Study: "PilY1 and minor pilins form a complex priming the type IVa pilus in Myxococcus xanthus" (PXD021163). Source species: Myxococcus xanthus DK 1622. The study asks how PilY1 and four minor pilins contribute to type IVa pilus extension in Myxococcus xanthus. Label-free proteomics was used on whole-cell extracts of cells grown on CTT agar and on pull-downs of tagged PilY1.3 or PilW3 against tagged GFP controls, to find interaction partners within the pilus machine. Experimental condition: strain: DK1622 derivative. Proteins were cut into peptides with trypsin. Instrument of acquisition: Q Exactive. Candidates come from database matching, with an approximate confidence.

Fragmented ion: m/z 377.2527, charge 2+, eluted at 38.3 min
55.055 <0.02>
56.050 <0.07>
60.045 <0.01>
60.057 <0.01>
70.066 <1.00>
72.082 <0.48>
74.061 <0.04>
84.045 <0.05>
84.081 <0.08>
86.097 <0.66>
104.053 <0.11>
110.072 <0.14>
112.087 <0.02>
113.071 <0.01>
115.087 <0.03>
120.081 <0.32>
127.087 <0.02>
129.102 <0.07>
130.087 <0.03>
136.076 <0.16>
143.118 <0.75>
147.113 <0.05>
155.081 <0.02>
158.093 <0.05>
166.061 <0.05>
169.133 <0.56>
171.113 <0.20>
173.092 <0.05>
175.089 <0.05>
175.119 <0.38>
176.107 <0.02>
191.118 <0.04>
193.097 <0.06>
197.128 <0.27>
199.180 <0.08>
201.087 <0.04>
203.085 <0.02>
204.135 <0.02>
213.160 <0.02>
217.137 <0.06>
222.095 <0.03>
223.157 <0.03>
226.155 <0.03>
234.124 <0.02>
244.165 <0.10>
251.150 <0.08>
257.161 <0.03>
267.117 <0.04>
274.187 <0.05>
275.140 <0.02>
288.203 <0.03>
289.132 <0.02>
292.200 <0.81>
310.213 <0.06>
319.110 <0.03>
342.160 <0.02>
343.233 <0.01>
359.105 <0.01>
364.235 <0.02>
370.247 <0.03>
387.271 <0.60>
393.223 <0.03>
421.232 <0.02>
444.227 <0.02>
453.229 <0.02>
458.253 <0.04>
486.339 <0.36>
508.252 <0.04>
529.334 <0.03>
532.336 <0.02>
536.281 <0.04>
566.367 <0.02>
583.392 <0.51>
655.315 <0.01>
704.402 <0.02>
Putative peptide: AVPVLVR
Assignment confidence: very strong, 99%
Modifications: none
Elemental formula: C35H64N10O8
Calculated mass: 752.4909 Da
Intensity explained: 73%
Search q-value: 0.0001
Source protein: PilG (pilG, O30384)
Position in protein: 263-269
Fragment ions: {"Imm-P": 70.066, "Imm-V": 72.082, "Imm-L/I": 86.097, "Imm-R-NH3": 112.087, "a2": 143.118, "y1-NH3": 158.093, "int VP-CO": 169.133, "b2": 171.113, "y1": 175.119, "int VP": 197.128, "int VL": 213.160, "y2-NH3": 257.161, "y2": 274.187, "y5++": 292.200, "int PVL": 310.213, "y3-NH3": 370.247, "y3": 387.271, "y4": 486.339, "y5-NH3": 566.367, "y5": 583.392}